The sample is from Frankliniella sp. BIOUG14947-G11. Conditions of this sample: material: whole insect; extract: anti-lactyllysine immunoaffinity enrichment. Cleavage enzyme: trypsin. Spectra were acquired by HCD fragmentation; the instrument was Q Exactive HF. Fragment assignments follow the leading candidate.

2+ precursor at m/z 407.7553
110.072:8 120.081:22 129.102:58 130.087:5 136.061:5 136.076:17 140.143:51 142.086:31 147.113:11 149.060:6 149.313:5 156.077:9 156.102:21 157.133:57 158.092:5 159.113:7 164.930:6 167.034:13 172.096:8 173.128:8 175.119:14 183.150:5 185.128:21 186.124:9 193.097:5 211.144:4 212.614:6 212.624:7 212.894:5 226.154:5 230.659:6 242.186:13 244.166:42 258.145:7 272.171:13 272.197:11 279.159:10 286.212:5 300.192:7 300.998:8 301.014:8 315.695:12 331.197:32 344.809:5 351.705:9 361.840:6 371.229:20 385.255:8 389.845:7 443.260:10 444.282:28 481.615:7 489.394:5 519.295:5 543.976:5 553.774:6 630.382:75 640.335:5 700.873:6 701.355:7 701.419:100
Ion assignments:
| m/z | ion |
|---|---|
| 147.11 | y1 +K |
| 244.17 | y2 +P |
| 331.20 | y3 +S |
| 444.28 | y4 +I |
| 630.38 | y5 +K(cm) |
| 315.70 | y5^2 |
| 701.42 | y6 +A |
| 185.13 | b2 +LA |
| 371.23 | b3 +K(cm) |
| 129.10 | y1-H2O |
| 130.09 | y1-NH3 |
| 226.15 | y2-H2O |
| 157.13 | a2 |
| 258.15 | internal-AK(cm) |
| 272.20 | internal-K(cm)I-CO |
| 300.19 | internal-K(cm)I |
Best hit: LAK(cm)ISPK (75%)